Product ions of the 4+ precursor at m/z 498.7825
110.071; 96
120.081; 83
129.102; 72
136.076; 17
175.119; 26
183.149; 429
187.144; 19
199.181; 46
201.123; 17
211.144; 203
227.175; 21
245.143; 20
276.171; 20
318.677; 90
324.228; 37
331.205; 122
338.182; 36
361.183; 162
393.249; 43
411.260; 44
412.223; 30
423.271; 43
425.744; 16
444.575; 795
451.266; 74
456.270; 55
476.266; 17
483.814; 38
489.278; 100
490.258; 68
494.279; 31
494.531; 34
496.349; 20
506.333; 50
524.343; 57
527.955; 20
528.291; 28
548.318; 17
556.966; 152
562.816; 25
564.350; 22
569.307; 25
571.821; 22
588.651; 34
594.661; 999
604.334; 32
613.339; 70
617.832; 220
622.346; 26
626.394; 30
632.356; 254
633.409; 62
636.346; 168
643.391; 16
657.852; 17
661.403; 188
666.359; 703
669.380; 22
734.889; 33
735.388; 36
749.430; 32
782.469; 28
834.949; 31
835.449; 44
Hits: {"PILSLHPPWTTIFKGER": "99%"}
Molecular formula: C95H146N24O23 | Precursor error: +0.8 ppm | Backbone bonds with an ion: 15 of 16 | Observed mass: 1991.101 Da | Order taken from the database: G15-E16
Annotation:
594.661 → y15+++
444.575 → y11+++
666.359 → y11++
183.149 → a2
632.356 → y16+++
617.832 → y10++
211.144 → b2
661.403 → b6
636.346 → y5
361.183 → y3
556.966 → y14+++
331.205 → b6++
489.278 → y4
110.071 → imm H
318.677 → y5++
120.081 → imm F
451.266 → internal LSLH
613.339 → b11-H2O++
490.258 → y12+++
633.409 → a6
524.343 → b5
506.333 → b5-H2O
199.181 → internal IL-CO
411.260 → b4
835.449 → y14++ M+1
393.249 → b4-H2O
324.228 → b3
338.182 → internal SLH
735.388 → y12++ M+1
494.531 → parent-H2O++++ M+1
734.889 → y12++
749.430 → y6
494.279 → parent-H2O++++
834.949 → y14++
412.223 → y10+++
528.291 → y13+++ M+1
622.346 → b11++
175.119 → y1
569.307 → y9++
562.816 → b10-H2O++
571.821 → b10++
227.175 → internal IL
527.955 → y13+++
496.349 → a5
276.171 → internal FK
245.143 → y4++
201.123 → internal LS
476.266 → y8++
425.744 → y7++
643.391 → b6-H2O

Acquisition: Experimental condition: run type: standard. Peptide fragmentation: HCD. Material: synthetic peptides.